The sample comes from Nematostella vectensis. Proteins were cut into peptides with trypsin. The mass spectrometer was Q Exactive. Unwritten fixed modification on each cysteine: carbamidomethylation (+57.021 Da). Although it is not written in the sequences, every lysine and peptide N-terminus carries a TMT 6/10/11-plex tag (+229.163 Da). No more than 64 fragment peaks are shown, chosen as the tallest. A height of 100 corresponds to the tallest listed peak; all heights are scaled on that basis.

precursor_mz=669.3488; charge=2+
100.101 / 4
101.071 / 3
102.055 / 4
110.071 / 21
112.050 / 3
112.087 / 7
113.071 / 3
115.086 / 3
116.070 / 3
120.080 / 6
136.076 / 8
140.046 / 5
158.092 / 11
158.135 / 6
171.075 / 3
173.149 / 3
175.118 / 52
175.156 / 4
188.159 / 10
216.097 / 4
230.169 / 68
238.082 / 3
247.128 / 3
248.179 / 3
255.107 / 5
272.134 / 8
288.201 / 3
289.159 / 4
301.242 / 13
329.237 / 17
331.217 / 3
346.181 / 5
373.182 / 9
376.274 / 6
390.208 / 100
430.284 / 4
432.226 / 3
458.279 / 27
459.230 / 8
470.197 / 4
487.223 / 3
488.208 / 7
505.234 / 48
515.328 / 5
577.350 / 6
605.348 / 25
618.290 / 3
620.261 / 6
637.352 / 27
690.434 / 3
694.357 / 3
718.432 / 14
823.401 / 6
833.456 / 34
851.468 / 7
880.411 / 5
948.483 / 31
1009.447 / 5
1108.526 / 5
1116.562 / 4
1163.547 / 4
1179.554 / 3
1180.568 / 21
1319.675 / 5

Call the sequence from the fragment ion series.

Precursor m/z 669.3488, charge 2+, neutral mass 1336.683 Da.

y ladder as read from the C-terminus, with water plus a proton (19.018) as the base:
y1 175.118: +156.100 = R
y2 289.159: +114.041 = N
y3 390.208: +101.049 = T
y4 505.234: +115.026 = D
y5 620.261: +115.027 = D
y7 880.411: +260.150 = a gap that fits F + L/I (order open)
y8 1009.447: +129.036 = E
From the last y ion up to MH+: 328.24 = V with the terminal +229.16

b ions read from the N-terminal end; the starting point is a proton (1.007):
b1 329.237: +328.230 = V with the terminal +229.16
b2 458.279: +129.042 = E
b3 605.348: +147.069 = F
b4 718.432: +113.084 = L/I
b5 833.456: +115.024 = D
b6 948.483: +115.027 = D
What remains between the final b ion and the whole peptide (MH+, less water)? 371.20 = an unread stretch

Peptide: VEFIDDTNR | calculated mass: 1336.683 Da. The mass differences alone cannot distinguish L from I.

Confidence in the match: 99%
Matched peaks:
ion	m/z
E immonium	102.055
R-NH3 immonium	112.087
F immonium	120.080
y1-NH3	158.092
y1	175.118
internal TN	216.097
whole tag	230.169
y2-NH3	272.134
y2	289.159
a1	301.242
b1	329.237
y3-NH3	373.182
y3	390.208
a2	430.284
b2	458.279
y4-H2O	487.223
y4-NH3	488.208
y4	505.234
a3	577.350
b3	605.348
y5	620.261
a4	690.434
b4	718.432
b5	833.456
y7	880.411
b6	948.483
y8	1009.447